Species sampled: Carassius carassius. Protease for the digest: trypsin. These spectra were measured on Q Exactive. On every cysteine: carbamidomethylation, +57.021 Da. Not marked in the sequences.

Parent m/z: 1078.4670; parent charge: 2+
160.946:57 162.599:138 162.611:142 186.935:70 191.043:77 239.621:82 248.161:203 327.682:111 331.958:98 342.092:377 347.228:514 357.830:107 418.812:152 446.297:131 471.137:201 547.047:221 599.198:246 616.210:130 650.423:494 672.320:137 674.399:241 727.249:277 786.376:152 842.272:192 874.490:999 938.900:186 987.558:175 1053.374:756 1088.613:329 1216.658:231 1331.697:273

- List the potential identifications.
  - [+42.0106]-S[+79.9663]DDEQQDQTIAEDLVVTK, 99%

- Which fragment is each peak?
  248.161 -> y2 +TK | 347.228 -> y3 +V | 446.297 -> y4 +V | 674.399 -> y6 +DL | 874.490 -> y8 +AE | 987.558 -> y9 +I | 1088.613 -> y10 +T | 1216.658 -> y11 +Q | 1331.697 -> y12 +D | 342.092 -> b3-H3PO4 | 471.137 -> b4-H3PO4 | 599.198 -> b5-H3PO4 | 727.249 -> b6-H3PO4 | 842.272 -> b7-H3PO4

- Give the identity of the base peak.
  The signal at m/z 874.490 corresponds to y8, namely the last 8 residues (AEDLVVTK), charge 1+.